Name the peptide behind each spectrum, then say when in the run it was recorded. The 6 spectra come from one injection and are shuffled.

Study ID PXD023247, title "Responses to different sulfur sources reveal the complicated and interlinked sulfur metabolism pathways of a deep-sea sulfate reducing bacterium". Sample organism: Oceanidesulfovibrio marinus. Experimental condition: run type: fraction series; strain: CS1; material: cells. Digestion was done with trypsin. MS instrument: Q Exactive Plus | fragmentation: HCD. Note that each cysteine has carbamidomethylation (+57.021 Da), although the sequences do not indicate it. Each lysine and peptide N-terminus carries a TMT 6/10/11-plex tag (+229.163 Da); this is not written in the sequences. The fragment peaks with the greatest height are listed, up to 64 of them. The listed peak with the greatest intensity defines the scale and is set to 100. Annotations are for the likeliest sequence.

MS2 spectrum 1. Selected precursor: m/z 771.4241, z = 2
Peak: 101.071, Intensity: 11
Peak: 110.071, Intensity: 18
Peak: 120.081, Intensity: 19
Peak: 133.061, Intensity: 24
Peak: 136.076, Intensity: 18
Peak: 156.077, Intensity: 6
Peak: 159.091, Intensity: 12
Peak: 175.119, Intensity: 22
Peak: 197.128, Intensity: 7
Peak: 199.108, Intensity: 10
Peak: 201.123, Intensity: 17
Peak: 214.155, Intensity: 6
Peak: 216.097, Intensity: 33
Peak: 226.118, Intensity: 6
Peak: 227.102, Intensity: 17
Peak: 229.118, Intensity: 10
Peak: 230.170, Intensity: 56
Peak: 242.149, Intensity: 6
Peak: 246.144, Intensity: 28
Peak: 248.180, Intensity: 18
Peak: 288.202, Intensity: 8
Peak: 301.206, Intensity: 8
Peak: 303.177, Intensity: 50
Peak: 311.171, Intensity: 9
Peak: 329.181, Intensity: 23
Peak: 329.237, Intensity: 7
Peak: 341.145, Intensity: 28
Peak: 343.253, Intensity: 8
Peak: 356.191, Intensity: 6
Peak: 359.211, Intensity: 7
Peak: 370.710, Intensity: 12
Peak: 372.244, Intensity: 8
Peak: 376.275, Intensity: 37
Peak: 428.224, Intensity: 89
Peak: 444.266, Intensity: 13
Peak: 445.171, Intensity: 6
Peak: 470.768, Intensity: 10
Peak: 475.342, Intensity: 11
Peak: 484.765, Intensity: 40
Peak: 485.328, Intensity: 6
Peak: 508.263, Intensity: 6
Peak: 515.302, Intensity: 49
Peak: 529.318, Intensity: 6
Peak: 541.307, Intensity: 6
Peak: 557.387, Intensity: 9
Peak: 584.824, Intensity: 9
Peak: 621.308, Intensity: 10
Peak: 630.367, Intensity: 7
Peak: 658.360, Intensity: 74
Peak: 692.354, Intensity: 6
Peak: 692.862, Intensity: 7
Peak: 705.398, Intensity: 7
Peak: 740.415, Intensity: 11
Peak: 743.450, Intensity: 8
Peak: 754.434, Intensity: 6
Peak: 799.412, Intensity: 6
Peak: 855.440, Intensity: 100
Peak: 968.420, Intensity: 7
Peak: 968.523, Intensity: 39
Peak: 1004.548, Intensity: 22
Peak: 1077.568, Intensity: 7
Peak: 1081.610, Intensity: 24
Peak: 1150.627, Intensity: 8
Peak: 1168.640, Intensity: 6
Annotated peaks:
101.071,immonium Q
133.061,y1
229.118,y2-NH3
230.170,tag ion
246.144,y2
311.171,internal LSQ-H2O
329.181,internal LSQ
329.237,b1
341.145,internal PQD
356.191,y3-H2O
444.266,b2
515.302,b3
740.415,b5
855.440,b6
968.523,b7
1081.610,b8
1150.627,b9-H2O
1168.640,b9
Best match: VDAPQDILSQLN
Confidence: 0.99
RT (min): 49.8

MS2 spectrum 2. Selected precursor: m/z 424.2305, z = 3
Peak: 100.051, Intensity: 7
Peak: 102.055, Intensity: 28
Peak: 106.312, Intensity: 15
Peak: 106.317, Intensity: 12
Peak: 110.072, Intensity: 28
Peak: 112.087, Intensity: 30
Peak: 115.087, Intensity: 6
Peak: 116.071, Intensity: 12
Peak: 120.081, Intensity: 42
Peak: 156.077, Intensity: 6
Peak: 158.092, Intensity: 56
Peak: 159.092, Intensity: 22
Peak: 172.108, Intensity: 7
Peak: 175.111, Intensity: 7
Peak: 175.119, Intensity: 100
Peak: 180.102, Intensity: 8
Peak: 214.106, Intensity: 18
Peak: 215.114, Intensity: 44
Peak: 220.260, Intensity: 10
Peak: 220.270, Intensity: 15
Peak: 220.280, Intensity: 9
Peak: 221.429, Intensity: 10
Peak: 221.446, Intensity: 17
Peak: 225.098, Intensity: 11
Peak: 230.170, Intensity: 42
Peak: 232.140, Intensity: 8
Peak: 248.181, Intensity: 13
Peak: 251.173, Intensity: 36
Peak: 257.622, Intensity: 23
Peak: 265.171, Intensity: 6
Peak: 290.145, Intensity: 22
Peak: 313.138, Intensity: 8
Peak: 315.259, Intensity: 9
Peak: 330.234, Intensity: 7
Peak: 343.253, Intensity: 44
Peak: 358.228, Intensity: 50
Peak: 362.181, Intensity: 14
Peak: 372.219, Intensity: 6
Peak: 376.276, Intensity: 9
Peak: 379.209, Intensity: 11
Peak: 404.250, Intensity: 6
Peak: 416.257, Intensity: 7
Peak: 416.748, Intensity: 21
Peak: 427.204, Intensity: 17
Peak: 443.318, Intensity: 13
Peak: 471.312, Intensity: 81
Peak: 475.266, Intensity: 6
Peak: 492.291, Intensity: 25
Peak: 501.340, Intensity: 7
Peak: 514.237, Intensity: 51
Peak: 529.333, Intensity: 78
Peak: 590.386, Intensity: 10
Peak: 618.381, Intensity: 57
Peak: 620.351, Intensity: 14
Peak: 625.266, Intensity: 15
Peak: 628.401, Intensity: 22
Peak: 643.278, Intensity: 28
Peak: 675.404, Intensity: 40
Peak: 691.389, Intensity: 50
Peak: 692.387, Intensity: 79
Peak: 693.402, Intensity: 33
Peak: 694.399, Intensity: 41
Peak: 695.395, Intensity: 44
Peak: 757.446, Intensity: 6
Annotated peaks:
102.055,immonium E
110.072,immonium H
112.087,immonium R-NH3
158.092,y1-NH3
159.092,immonium W
175.119,y1
214.106,y3^2
230.170,tag ion
257.622,y4^2
290.145,y2
313.138,y5-H2O^2
315.259,a1
343.253,b1
427.204,y3
501.340,a2
514.237,y4
529.333,b2
625.266,y5-H2O
628.401,b3
643.278,y5
757.446,b4
Best match: LWVESHDR
Confidence: 0.99
RT (min): 24.3

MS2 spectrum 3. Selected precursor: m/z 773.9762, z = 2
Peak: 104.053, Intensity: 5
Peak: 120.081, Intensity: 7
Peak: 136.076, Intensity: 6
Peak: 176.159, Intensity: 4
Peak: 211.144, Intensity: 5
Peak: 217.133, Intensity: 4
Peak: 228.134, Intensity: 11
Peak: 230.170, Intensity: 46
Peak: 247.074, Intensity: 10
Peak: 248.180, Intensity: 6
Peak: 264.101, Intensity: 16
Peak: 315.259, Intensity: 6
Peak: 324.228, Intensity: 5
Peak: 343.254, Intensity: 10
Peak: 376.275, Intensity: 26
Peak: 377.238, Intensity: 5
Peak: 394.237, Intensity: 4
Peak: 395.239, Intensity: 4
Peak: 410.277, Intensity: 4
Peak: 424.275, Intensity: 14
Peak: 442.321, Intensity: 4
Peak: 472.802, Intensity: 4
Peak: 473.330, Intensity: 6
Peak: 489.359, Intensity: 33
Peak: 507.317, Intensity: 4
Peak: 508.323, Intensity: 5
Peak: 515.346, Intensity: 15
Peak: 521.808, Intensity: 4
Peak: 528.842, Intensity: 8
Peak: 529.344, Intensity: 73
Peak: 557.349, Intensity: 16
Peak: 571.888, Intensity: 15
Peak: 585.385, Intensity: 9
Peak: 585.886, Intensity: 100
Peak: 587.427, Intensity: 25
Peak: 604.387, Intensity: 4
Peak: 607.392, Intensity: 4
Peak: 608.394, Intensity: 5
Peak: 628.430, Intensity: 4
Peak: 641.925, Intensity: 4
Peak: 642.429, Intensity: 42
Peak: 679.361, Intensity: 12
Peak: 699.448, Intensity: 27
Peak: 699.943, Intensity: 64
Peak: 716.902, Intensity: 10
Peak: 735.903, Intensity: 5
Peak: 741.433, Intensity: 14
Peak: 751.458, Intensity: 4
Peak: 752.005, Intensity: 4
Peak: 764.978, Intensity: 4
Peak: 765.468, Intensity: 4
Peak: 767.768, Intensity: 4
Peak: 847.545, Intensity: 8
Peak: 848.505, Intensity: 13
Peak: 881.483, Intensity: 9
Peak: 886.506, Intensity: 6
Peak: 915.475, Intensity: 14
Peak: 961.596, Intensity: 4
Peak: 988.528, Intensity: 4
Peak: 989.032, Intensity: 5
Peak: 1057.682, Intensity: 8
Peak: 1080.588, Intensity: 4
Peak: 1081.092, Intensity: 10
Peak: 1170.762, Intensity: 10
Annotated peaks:
104.053,immonium M
136.076,immonium Y
211.144,internal PL
228.134,internal LN
230.170,tag ion
247.074,y2-NH3
264.101,y2
324.228,internal PLL
472.802,b4^2
529.344,b5^2
585.886,b6^2
587.427,b1
642.429,b7^2
699.448,b8^2
765.468,precursor-NH3^2
847.545,b3
1057.682,b5
1170.762,b6
Best match: KPYPLLLNM
Confidence: 0.99
RT (min): 52.0

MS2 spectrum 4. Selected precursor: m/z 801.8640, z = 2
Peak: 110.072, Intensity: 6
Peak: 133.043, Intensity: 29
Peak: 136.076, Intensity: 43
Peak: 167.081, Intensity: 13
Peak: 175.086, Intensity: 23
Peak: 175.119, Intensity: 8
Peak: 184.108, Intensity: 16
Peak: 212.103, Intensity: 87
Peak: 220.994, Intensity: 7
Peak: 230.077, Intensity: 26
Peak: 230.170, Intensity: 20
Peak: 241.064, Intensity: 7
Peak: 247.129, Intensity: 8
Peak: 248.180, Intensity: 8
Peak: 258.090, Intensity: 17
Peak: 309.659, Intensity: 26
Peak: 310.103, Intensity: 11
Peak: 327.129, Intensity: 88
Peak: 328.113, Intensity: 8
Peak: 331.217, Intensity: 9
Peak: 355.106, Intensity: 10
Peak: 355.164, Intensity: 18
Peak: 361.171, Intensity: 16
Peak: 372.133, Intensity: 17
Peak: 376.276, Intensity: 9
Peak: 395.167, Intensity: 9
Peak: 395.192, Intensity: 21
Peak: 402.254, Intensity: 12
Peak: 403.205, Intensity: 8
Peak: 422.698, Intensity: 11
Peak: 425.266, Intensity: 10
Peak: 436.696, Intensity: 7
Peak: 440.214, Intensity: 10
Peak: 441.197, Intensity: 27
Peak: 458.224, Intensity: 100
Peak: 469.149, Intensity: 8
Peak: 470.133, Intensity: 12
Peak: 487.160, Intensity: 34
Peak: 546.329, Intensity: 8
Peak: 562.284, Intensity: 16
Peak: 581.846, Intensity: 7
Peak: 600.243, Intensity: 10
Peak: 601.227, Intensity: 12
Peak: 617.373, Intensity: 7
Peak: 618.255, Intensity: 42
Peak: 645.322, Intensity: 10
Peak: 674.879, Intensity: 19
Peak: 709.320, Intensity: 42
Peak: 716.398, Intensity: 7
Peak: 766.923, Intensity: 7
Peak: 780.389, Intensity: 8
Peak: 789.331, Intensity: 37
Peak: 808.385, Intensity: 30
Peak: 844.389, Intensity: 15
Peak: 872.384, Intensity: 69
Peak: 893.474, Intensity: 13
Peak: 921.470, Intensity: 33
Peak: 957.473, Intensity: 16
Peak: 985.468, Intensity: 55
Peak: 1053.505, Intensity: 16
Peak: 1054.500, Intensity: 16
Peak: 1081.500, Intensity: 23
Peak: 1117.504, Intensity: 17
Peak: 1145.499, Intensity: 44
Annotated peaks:
133.043,immonium C(cam)
136.076,immonium Y
230.170,tag ion
247.129,y2
327.129,internal PND
331.217,b1
361.171,y3
372.133,internal CPN
402.254,b2
440.214,y4-H2O
441.197,y4-NH3
458.224,y4
487.160,internal CPND
562.284,b3
600.243,y5-H2O
601.227,y5-NH3
618.255,y5
645.322,b4-CH4SO
709.320,b4
808.385,b5-CH4SO
844.389,a5
872.384,b5
921.470,b6-CH4SO
957.473,a6
985.468,b6
1081.500,b7-CH4SO
1117.504,a7
1145.499,b7
Best match: TACM[Oxidation]YICPNDL
Confidence: 0.99
RT (min): 38.0

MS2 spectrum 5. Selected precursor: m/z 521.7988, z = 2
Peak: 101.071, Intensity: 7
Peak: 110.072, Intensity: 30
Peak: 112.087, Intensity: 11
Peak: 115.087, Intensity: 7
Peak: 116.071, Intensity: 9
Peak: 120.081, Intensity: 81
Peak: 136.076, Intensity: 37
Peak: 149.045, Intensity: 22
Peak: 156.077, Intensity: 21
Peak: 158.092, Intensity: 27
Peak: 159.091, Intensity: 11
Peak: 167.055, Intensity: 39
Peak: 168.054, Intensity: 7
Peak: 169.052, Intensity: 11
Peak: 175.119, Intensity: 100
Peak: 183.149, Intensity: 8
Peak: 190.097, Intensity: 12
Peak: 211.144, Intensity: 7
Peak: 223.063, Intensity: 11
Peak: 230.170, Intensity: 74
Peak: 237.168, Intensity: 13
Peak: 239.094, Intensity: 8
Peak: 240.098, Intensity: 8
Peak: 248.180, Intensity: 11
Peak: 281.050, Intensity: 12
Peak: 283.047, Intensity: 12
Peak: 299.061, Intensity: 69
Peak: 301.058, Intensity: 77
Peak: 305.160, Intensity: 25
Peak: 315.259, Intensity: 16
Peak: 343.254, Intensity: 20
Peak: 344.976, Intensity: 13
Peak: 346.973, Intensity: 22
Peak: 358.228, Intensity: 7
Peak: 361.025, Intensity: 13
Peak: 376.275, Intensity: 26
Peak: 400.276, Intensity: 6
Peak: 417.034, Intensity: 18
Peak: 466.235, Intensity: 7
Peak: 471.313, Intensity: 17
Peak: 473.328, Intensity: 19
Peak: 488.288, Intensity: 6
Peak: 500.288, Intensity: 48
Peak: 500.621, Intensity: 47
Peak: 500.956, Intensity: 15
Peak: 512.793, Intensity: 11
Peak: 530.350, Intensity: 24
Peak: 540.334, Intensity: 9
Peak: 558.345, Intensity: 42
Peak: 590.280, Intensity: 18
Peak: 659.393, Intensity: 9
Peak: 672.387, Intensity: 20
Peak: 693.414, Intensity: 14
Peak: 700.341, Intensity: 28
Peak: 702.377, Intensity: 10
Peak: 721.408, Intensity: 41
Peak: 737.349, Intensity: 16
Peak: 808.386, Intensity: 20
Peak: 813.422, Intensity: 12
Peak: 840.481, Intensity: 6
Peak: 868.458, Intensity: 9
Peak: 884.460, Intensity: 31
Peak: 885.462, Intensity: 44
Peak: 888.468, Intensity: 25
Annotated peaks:
112.087,immonium R-NH3
120.081,immonium F
136.076,immonium Y
158.092,y1-NH3
175.119,y1
230.170,tag ion
305.160,y2-NH3
315.259,a1
343.254,b1
400.276,b2
471.313,b3
512.793,precursor-H2O^2
530.350,a4
540.334,b4-H2O
558.345,b4
693.414,a5
700.341,y6
721.408,b5
Best match: LGASYFR
Confidence: 0.98
RT (min): 30.9

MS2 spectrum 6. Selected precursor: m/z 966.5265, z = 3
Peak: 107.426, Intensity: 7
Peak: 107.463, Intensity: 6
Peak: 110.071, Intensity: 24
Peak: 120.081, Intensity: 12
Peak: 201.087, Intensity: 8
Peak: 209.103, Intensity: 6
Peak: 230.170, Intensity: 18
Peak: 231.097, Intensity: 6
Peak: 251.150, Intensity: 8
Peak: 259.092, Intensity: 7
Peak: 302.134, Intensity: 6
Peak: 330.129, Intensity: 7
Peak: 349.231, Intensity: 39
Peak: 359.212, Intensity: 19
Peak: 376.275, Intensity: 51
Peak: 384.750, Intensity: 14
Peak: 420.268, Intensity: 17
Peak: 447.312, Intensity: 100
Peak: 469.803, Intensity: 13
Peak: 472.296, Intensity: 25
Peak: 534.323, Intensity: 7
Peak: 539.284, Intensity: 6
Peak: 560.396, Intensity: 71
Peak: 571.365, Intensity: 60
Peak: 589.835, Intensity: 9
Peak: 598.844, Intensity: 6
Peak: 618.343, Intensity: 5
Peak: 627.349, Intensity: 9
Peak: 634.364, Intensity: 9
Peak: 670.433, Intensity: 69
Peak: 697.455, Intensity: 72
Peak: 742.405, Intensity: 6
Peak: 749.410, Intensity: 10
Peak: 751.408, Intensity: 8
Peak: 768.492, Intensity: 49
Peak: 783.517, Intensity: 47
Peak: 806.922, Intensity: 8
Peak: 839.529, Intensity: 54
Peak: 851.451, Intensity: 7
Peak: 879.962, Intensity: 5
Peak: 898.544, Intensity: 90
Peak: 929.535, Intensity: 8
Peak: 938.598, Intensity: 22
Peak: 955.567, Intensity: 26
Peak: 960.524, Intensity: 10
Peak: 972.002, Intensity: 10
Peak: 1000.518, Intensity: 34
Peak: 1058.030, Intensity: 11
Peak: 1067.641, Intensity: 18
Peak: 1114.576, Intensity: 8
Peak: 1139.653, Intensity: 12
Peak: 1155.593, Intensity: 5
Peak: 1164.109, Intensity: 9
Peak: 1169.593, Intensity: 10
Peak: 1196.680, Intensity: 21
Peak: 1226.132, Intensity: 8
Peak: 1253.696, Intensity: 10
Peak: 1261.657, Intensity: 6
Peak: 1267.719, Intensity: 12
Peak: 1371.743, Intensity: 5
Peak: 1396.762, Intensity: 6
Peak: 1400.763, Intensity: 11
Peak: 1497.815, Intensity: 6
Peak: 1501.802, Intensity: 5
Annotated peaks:
110.071,immonium H
120.081,immonium F
201.087,internal EA
209.103,internal AH
230.170,tag ion
231.097,internal TE
251.150,internal HL
259.092,internal EE
302.134,internal TEA
330.129,internal EAE
349.231,y4^2
359.212,b1
376.275,y1
384.750,y5^2
420.268,y6^2
447.312,y2
469.803,y7^2
472.296,b2
534.323,y8^2
560.396,y3
571.365,b3
589.835,y9-H2O^2
598.844,y9^2
634.364,y10^2
670.433,b4
697.455,y4
749.410,y12^2
768.492,y5
783.517,b5
839.529,y6
851.451,y14^2
879.962,y15^2
898.544,b6
938.598,y7
955.567,b7
960.524,precursor-H2O^3
972.002,y17^2
1000.518,y18^2
1058.030,y19^2
1067.641,y8
1114.576,y20^2
1139.653,b9
1155.593,y21-NH3^2
1164.109,y21^2
1169.593,b21^2
1196.680,b10
1226.132,b22^2
1253.696,b11
1261.657,b23^2
1267.719,y10
1396.762,y11
1400.763,b12
1497.815,y12
1501.802,b13
Best match: ELVVLDGPSGGFTEAEEVAAHLAK
Confidence: 0.99
RT (min): 56.1